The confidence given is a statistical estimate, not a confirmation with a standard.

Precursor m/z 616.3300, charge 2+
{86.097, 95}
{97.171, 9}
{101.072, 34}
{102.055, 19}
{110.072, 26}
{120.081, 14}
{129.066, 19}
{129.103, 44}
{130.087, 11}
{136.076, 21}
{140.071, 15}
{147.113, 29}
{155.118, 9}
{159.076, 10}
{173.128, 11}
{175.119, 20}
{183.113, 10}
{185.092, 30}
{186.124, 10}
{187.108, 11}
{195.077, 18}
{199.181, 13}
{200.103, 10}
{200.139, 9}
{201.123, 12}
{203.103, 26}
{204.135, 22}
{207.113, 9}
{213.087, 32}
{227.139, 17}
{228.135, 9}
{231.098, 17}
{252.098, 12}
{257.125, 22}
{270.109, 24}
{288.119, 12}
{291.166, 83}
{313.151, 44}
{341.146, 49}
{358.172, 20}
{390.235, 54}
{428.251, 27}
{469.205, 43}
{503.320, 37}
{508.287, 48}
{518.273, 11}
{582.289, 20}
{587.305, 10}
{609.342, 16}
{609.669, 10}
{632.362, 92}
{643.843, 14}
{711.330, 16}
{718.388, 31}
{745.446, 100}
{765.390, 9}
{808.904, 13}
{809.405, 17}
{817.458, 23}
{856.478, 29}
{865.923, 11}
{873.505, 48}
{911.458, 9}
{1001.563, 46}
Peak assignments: y1 at 147.113, y2 at 204.135, y3 at 291.166, y4 at 390.235, y5 at 503.320, y6 at 632.362, y7 at 745.446, y8 at 873.505, y10 at 1001.563, b2 at 231.098, b3 at 288.119, y1-18 at 129.103, y1-17 at 130.087, y2-18 at 186.124, y2-17 at 187.108, y8-17 at 856.478, y8-18^2 at 428.251, b2-18 at 213.087, b3-18 at 270.109, b4-18 at 341.146, b5-18 at 469.205, b6-18 at 582.289, b7-18 at 711.330, a1 at 102.055, a2 at 203.103, internal GA at 129.066, internal TG at 159.076, internal AQ at 200.103, internal GAQ at 257.125, internal TGAQ at 358.172, L/I immonium at 86.097, Q immonium at 101.072
Shortlist:
1) ETGAQIEIVSGK | confident
Calculated mass: 1230.6456 Da | Mass error: -0.1 ppm | Backbone bonds with an ion: 10 of 11 | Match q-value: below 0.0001 | Protein match: Drosophila dodeca-satellite protein 1 (Dp1, Q9U982) | Residues: 128-139 | Taxon: Drosophila melanogaster | Neutral mass: 1230.645 Da | Residues whose order the peaks leave open: E1-T2

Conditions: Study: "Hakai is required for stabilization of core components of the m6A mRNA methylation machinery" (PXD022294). The specimen is from Drosophila melanogaster. Sample conditions: strain: S2R+; material: cells; genotype: control knockdown (lacZ dsRNA). The peptides come from proteins digested with trypsin. Fragmentation by HCD; spectra measured on Q Exactive Plus.